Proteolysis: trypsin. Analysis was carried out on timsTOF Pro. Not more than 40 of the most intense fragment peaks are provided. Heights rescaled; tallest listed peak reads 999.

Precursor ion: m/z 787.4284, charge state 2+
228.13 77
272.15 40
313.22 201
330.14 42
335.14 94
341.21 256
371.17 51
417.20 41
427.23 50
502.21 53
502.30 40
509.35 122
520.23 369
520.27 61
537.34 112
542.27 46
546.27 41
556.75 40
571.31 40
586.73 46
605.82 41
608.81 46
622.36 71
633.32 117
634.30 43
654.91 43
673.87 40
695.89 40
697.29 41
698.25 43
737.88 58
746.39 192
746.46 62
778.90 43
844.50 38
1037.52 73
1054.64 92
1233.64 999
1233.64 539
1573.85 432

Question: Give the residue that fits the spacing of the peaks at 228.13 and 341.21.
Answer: The observed gap, 113.08, agrees with the residue mass of leucine or isoleucine (L/I), 113.08.

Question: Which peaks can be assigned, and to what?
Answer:
ion	m/z
y5	520.23
y6 +L	633.32
y7 +L	746.39
y9 +YQ	1037.52
y11 +PV	1233.64
y12(2+) +L	673.87
y14(2+) +AG	737.88
b3 +VAG	228.13
b4 +L	341.21
b6 +PV	537.34
b10	1054.64
y11-NH3(2+)	608.81
a4	313.22
prec-NH3(2+)	778.90
prec	1573.85

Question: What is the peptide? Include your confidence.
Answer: VAGLPVYQLLGGAC(cam)R
Chance of being right: 99%

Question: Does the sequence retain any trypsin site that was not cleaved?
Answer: No, none.

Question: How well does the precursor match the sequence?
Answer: The mass error is -1.5 ppm, as the calculated m/z is 787.4296.

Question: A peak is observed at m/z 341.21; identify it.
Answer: Assignment for m/z 341.21: b4, i.e. the first 4 residues (VAGL), charge 1+.

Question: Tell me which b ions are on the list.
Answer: b3, b4, b6 and b10.